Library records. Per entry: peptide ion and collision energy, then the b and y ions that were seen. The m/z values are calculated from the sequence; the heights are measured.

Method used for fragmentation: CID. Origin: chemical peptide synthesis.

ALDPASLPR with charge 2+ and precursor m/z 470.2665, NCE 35
  m/z 185.1284 intensiteit 26 b2
  m/z 272.1717 intensiteit 13 y2
  m/z 300.1554 intensiteit 59 b3
  m/z 320.6925 intensiteit 53 y6^2+
  m/z 378.2060 intensiteit 53 y7^2+
  m/z 385.2558 intensiteit 8 y3
  m/z 397.2082 intensiteit 2 b4
  m/z 434.7480 intensiteit 1 y8^2+
  m/z 543.3250 intensiteit 4 y5
  m/z 555.2773 intensiteit 5 b6
  m/z 640.3777 intensiteit 100 y6
  m/z 668.3614 intensiteit 9 b7
  m/z 755.4046 intensiteit 73 y7

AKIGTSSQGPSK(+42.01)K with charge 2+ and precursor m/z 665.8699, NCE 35
  m/z 200.1394 intensiteit 10 b2
  m/z 313.2234 intensiteit 16 b3
  m/z 317.2183 intensiteit 6 y2
  m/z 370.2449 intensiteit 4 b4
  m/z 387.2112 intensiteit 1 y7^2+
  m/z 404.2504 intensiteit 3 y3
  m/z 430.7273 intensiteit 13 y8^2+
  m/z 464.2484 intensiteit 2 b10^2+
  m/z 471.2926 intensiteit 6 b5
  m/z 501.3031 intensiteit 20 y4
  m/z 509.7618 intensiteit 10 y10^2+
  m/z 558.3246 intensiteit 40 y5
  m/z 566.3038 intensiteit 25 y11^2+
  m/z 592.8171 intensiteit 4 b12^2+
  m/z 630.3513 intensiteit 17 y12^2+
  m/z 645.3566 intensiteit 5 b7
  m/z 686.3832 intensiteit 4 y6
  m/z 773.4152 intensiteit 38 y7
  m/z 830.4366 intensiteit 12 b9
  m/z 860.4472 intensiteit 31 y8
  m/z 927.4894 intensiteit 2 b10
  m/z 961.4949 intensiteit 18 y9
  m/z 1014.5214 intensiteit 4 b11
  m/z 1018.5164 intensiteit 100 y10
  m/z 1131.6005 intensiteit 70 y11
  m/z 1184.6270 intensiteit 21 b12

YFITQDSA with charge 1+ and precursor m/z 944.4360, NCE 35
  m/z 292.1139 intensiteit 2 y3
  m/z 311.1390 intensiteit 18 b2
  m/z 420.1725 intensiteit 18 y4
  m/z 424.2231 intensiteit 18 b3
  m/z 521.2202 intensiteit 60 y5
  m/z 525.2708 intensiteit 16 b4
  m/z 634.3043 intensiteit 33 y6
  m/z 653.3293 intensiteit 53 b5
  m/z 768.3563 intensiteit 100 b6
  m/z 781.3727 intensiteit 2 y7
  m/z 855.3883 intensiteit 61 b7